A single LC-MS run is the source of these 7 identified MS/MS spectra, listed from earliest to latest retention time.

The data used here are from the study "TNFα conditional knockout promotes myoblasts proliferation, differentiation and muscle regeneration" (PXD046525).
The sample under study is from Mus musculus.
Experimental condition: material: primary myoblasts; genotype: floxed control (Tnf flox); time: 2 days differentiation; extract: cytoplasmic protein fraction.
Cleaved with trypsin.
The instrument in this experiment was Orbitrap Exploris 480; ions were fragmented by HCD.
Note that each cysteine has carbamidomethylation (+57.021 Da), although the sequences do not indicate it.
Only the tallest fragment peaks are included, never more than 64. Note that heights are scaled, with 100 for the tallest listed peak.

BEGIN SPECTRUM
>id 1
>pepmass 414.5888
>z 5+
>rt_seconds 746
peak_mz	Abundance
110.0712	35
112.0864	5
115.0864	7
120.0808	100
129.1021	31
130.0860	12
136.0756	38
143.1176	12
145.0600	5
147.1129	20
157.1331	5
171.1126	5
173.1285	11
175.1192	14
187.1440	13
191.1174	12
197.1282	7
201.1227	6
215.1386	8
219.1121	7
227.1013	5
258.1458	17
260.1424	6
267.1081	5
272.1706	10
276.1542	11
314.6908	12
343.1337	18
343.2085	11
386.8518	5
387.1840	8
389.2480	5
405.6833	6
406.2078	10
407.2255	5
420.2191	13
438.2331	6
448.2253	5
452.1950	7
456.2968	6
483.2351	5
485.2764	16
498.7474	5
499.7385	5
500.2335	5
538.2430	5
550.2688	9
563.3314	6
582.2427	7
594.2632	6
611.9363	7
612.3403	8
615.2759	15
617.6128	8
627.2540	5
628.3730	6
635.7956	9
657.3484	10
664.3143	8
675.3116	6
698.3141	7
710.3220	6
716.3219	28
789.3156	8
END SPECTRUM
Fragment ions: {"y1 +K": 147.1129, "y2 +E": 276.1542, "y4 +FD": 538.2430, "y5 +H": 675.3116, "y8 2+ +SHV": 499.7385, "y11 2+ +GSQ": 635.7956, "y17 3+": 617.6128, "b2 +FA": 219.1121, "y1-H2O": 129.1021, "y1-NH3": 130.0860, "y2-H2O": 258.1458, "a2": 191.1174, "immonium H": 110.0712, "immonium F": 120.0808}
Top hit: FAAGHDAEGSQSHVHFDEK
ID confidence: 90%

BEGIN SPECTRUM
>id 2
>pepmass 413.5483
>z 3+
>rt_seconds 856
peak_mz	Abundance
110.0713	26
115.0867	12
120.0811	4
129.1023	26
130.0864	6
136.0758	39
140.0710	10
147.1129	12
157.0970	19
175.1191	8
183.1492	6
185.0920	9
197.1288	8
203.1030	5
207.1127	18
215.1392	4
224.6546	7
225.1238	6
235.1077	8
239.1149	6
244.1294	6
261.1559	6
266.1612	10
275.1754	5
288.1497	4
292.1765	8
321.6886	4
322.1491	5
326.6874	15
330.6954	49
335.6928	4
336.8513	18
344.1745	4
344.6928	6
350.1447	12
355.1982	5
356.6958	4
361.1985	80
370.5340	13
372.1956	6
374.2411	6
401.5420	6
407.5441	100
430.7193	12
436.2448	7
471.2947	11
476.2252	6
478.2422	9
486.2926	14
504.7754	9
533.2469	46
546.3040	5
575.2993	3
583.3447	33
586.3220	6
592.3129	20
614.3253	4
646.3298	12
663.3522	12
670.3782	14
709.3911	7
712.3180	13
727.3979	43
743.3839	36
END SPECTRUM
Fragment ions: {"y1 +R": 175.1191, "y2 +W": 361.1985, "y3 +D": 476.2252, "y4 +G": 533.2469, "y5 +L": 646.3298, "y6 +P": 743.3839, "y6 2+": 372.1956, "y7 2+ +K": 436.2448, "y8 2+ +H": 504.7754, "y8 3+": 336.8513, "y9 3+ +T": 370.5340, "y2-NH3": 344.1745, "b3-H2O": 350.1447, "b4-H2O": 478.2422, "b5-H2O": 575.2993, "b5-H2O 2+": 288.1497, "b6-H2O 2+": 344.6928, "b8-H2O 2+": 430.7193, "a2": 203.1030, "parent-H2O 3+": 407.5441, "int(TH)": 239.1149, "int(HK)": 266.1612, "immonium H": 110.0713}
Top hit: ETHKPLGDWR
ID confidence: 99%
Probable co-eluting peptide: VGSPPLEK, charge 2, m/z 413.74; its peaks: y1 147.1129, b2 157.0970, b3 244.1294, y4 486.2926, y5 583.3447, y6 670.3782, y7 727.3979

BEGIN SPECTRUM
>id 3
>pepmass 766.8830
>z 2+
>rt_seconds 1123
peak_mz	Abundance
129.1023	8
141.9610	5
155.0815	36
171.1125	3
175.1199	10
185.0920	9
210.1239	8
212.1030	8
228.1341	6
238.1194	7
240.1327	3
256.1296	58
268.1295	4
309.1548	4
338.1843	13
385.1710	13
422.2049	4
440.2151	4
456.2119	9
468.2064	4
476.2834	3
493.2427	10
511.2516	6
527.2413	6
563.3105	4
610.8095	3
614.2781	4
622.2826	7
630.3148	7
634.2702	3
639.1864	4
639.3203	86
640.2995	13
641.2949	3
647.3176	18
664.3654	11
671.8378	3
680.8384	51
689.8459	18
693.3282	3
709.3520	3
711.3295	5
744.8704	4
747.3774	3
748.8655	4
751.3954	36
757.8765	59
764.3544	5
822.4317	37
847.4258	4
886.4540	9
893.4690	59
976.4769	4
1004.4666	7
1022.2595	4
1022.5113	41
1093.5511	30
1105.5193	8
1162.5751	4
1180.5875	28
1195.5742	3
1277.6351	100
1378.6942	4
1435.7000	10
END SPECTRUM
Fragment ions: {"y1 +R": 175.1199, "y4 +STL": 476.2834, "y5 +S": 563.3105, "y6 +T": 664.3654, "y7 +S": 751.3954, "y8 +A": 822.4317, "y9 +A": 893.4690, "y10 +E": 1022.5113, "y11 +A": 1093.5511, "y12 +S": 1180.5875, "y13 +P": 1277.6351, "y13 2+": 639.3203, "y14 +T": 1378.6942, "y14 2+": 689.8459, "y15 +G": 1435.7000, "b2 +PG": 155.0815, "b3 +T": 256.1296, "b5 +PS": 440.2151, "b6 +A": 511.2516, "b7 +E": 640.2995, "b8 +A": 711.3295, "y12-H2O": 1162.5751, "y13-H2O 2+": 630.3148, "y14-H2O 2+": 680.8384, "y15-H2O 2+": 709.3520, "b3-H2O": 238.1194, "b5-H2O": 422.2049, "b6-H2O": 493.2427, "b7-H2O": 622.2826, "b8-H2O": 693.3282, "b9-H2O": 764.3544, "a3": 228.1341, "parent-H2O 2+": 757.8765, "int(PS)": 185.0920, "int(PSAE)": 385.1710, "int(PSAEA)": 456.2119}
Top hit: PGTPSAEAASTSSTLR
ID confidence: 90%

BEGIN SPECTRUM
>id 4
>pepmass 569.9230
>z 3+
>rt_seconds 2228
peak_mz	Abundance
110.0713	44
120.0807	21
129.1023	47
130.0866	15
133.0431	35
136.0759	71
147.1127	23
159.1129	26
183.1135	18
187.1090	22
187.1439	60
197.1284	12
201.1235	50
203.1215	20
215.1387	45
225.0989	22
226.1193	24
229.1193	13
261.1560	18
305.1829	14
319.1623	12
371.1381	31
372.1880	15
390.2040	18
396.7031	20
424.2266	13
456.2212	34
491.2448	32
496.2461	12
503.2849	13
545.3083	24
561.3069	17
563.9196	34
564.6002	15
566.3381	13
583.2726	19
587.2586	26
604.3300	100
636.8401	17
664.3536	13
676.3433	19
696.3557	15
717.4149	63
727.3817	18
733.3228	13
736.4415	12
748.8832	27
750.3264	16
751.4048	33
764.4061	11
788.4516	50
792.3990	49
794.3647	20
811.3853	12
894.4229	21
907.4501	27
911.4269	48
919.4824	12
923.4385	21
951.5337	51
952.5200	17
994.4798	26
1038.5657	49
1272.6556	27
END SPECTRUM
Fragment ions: {"y1 +K": 147.1127, "y3 +GD": 319.1623, "y4 +H": 456.2212, "y5 +M": 587.2586, "y6 +Y": 750.3264, "y12 2+": 733.3228, "y1-H2O": 129.1023, "y1-NH3": 130.0866, "b5-H2O": 583.2726, "b6-H2O": 696.3557, "b7-H2O": 811.3853, "a2": 215.1387, "parent-H2O 3+": 563.9196, "immonium H": 110.0713, "immonium Y": 136.0759}
Top hit: ELDKDLDEYMHGDK
ID confidence: 90%
Probable co-eluting peptide: EVCFTIENK, charge 2, m/z 570.27; its peaks: b2 229.1193, y2 261.1560, y4 503.2849, y5 604.3300, y6 751.4048, y7 911.4269

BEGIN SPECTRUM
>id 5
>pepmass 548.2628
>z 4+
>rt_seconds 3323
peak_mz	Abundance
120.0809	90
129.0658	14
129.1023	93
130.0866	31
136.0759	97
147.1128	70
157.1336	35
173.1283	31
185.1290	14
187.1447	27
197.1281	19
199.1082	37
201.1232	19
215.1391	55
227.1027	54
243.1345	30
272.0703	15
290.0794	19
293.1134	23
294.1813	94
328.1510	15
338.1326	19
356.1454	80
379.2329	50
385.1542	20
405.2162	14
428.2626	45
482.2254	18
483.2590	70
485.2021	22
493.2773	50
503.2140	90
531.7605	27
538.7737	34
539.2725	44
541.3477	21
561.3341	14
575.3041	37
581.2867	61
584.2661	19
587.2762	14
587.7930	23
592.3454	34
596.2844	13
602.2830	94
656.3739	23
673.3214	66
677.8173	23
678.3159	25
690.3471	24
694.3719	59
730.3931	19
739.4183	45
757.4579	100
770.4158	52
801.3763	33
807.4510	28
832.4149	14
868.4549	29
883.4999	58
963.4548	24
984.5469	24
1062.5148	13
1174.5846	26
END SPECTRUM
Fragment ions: {"y1 +K": 147.1128, "y5": 575.3041, "y7 +EQ": 832.4149, "y8 +M": 963.4548, "y8 2+": 482.2254, "y9 +V": 1062.5148, "y9 2+": 531.7605, "y10 2+ +E": 596.2844, "y11 2+ +Y": 677.8173, "b2 +SL": 201.1232, "y1-H2O": 129.1023, "y1-NH3": 130.0866, "y10-H2O 2+": 587.2762, "a2": 173.1283, "immonium Y": 136.0759, "y11 2+ 13C": 678.3159}
Top hit: SLNSASYLYEVMEQPHHGK
ID confidence: 90%

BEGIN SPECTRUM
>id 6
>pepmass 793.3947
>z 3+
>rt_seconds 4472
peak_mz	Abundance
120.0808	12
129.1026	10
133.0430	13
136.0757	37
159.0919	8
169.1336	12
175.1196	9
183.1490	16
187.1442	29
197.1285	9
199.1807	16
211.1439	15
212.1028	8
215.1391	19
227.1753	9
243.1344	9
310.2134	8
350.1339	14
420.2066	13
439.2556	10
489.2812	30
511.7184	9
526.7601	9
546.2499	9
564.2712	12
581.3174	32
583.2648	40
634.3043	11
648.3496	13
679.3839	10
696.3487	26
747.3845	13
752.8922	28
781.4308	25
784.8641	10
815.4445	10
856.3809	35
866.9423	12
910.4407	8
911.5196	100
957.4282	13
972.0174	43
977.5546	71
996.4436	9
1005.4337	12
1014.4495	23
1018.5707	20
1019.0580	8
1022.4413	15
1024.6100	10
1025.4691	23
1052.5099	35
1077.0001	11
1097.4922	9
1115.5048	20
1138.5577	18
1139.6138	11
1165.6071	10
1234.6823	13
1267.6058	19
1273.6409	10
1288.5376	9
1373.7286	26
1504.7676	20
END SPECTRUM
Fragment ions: {"y1 +R": 175.1196, "y5": 581.3174, "y7 +SL": 781.4308, "y9 +PV": 977.5546, "y9 2+": 489.2812, "y12 +SGL": 1234.6823, "b2 +IL": 227.1753, "b11": 1288.5376, "a2": 199.1807, "int(LPV)": 310.2134, "immonium C(cam)": 133.0430, "immonium Y": 136.0757}
Top hit: ILGDCYYCVSGLPVSLPTHAR
ID confidence: 90%

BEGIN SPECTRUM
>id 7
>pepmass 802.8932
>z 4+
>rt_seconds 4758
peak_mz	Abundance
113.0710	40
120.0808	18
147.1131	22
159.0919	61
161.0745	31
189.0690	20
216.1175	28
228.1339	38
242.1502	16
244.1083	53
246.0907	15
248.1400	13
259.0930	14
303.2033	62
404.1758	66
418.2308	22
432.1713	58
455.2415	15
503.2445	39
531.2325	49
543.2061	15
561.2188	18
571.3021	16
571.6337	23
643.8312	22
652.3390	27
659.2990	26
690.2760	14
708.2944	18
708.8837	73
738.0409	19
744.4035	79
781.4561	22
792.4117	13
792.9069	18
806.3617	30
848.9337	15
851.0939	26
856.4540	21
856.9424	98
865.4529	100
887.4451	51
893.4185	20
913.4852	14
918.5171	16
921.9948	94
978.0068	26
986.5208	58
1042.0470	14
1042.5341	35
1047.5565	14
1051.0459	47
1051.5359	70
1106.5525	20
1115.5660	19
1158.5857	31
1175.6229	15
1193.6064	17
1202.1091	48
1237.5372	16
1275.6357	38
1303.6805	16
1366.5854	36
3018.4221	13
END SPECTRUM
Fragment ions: {"y1 +K": 147.1131, "y3 +GV": 303.2033, "y4 +D": 418.2308, "y7 +HII": 781.4561, "y8 +H": 918.5171, "y9 +E": 1047.5565, "y10 +Q": 1175.6229, "y11 +Q": 1303.6805, "y11 2+": 652.3390, "y12 2+ +L": 708.8837, "y13 2+ +A": 744.4035, "y15 2+ +QN": 865.4529, "y16 2+ +L": 921.9948, "y17 2+ +E": 986.5208, "y18 2+ +E": 1051.0459, "y20 2+ +SQ": 1158.5857, "y21 2+ +S": 1202.1091, "y22 2+ +F": 1275.6357, "b2 +GM": 189.0690, "b3 +G": 246.0907, "b4 +W": 432.1713, "b5 +V": 531.2325, "b6 +Q": 659.2990, "b7 +F": 806.3617, "b11": 1237.5372, "b12 +E": 1366.5854, "b23 3+": 893.4185, "y11-NH3 2+": 643.8312, "y14-H2O 2+": 792.4117, "y14-NH3 2+": 792.9069, "y15-H2O 2+": 856.4540, "y15-NH3 2+": 856.9424, "y16-NH3 2+": 913.4852, "y17-NH3 2+": 978.0068, "y18-H2O 2+": 1042.0470, "y18-NH3 2+": 1042.5341, "y19-NH3 2+": 1106.5525, "a2": 161.0745, "a4": 404.1758, "a5": 503.2445, "int(VQ)": 228.1339, "int(LQ)": 242.1502, "int(GW)": 244.1083, "int(EE)": 259.0930, "immonium F": 120.0808, "immonium W": 159.0919}
Top hit: GMGWVQFSSQEELQNALQQEHHIIDGVK
ID confidence: 99%